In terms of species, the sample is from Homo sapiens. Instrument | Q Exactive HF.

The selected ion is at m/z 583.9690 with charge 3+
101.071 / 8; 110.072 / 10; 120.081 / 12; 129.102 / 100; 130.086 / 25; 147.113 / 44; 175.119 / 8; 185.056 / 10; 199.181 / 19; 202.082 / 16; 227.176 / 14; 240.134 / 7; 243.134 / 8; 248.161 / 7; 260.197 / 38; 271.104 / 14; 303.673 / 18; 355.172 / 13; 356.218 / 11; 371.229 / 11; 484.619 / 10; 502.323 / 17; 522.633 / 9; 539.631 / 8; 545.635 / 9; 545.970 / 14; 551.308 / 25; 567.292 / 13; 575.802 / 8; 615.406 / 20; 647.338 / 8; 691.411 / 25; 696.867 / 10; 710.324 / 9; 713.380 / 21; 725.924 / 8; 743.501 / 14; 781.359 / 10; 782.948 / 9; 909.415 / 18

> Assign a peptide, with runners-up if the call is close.
#1 SNS[Phospho]PRGEAQKLLELK (prob. 0.99)

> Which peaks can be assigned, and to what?
y1-H2O 129.102
y1 147.113
y2 260.197
y12^2 691.411
y1-NH3 130.086
p-H3PO4^3 551.308
y5 615.406
LL-CO internal 199.181
b9-H3PO4 909.415
y4 502.323
b2 202.082
b3-H3PO4 271.104
y6 743.501
LL internal 227.176
LLE internal 356.218
y3-H2O 371.229
b8-H3PO4 781.359
b13-H3PO4^2 696.867
b2-NH3 185.056
y14-H3PO4^2 782.948
b7-H3PO4 710.324
LE internal 243.134
immonium Q 101.071
y13-H3PO4^2 725.924
b11-H3PO4^2 575.802